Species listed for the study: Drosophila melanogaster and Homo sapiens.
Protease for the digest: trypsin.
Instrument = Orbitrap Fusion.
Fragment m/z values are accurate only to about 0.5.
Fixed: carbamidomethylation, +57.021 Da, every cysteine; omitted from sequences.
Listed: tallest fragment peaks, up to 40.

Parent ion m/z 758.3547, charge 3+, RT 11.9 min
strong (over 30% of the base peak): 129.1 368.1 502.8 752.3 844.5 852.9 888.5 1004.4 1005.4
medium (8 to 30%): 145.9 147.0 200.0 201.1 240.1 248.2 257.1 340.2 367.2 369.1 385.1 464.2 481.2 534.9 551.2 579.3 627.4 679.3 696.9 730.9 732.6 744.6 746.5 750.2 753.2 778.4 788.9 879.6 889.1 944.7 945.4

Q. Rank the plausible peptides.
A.
1. QQQLAQAEENEPEAKDSETK, 0.99

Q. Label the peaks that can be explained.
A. y1-H2O at 129.1, b2-NH3 at 240.1, y2 at 248.2, b2 at 257.1, b3-H2O at 367.2, b3-NH3 at 368.1, b3-NH3 isotope at 369.1, b3 at 385.1, y4 at 464.2, b4-NH3 at 481.2, y13 3+ or y9 2+ at 502.8, y5 at 579.3, b6-H2O at 679.3, prec-H2O 3+ at 752.3, y7 at 778.4, y14 2+ at 788.9, y15 2+ at 852.9, y16 2+ at 888.5, y17 2+ at 945.4, y9 at 1004.4, y9 isotope at 1005.4

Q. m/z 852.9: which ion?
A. m/z 852.9, ion y15 2+, the last 15 residues (QAEENEPEAKDSETK), charge 2+.

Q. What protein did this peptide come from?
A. LD45152p (Sf3b2, Q9VQK7, Drosophila melanogaster), residues 153 to 172.